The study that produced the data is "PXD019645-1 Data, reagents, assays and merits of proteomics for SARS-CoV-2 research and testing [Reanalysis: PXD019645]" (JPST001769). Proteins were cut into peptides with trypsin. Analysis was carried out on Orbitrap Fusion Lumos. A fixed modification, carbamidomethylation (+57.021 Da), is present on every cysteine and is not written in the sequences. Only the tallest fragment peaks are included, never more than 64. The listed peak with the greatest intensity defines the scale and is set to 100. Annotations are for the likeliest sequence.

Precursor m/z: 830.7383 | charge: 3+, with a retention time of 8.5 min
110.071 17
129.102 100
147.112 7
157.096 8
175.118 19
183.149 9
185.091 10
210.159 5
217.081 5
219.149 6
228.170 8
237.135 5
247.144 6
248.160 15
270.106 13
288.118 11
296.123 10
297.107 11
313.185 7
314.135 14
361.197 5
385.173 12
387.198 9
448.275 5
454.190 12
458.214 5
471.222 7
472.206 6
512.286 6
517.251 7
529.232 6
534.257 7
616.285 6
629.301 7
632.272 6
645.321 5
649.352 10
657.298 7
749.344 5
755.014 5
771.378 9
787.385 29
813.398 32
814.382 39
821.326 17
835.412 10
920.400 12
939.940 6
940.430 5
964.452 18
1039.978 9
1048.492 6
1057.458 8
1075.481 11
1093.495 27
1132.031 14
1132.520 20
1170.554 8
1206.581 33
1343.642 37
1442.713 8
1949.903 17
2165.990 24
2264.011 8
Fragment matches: y1 = 147.112; y2 = 248.160; y4 = 448.275; y6 = 649.352; y8 = 835.412; y9 = 964.452; y10 = 1093.495; y11 = 1206.581; y12 = 1343.642; y13 = 1442.713; y17 2+ = 939.940; y18 = 1949.903; y19 2+ = 1039.978; y20 = 2165.990; y21 2+ = 1132.031; y21 3+ = 755.014; b2 = 228.170; b10 = 1048.492; y1-H2O = 129.102; y10-H2O = 1075.481; y15-NH3 2+ = 814.382; b2-H2O = 210.159; int(SEA-H2O) = 270.106; int(SEA) = 288.118; int(PSE-H2O) = 296.123; int(PSE) = 314.135; int(PSEA) = 385.173; int(PSEAS) = 472.206; imm H = 110.071
Match: KVPSEASFSDVHLEEGESNSLTK (confidence 99%)
Mods: none; Elemental formula: C106H168N28O41; Precursor mass error: +0.4 ppm; Share of listed intensity explained: 60%; Backbone bonds with an ion: 15 of 22; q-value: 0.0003; Order not shown by the fragments: K1-V2, S7-D10, G16-E17, S18-N19, S20-L21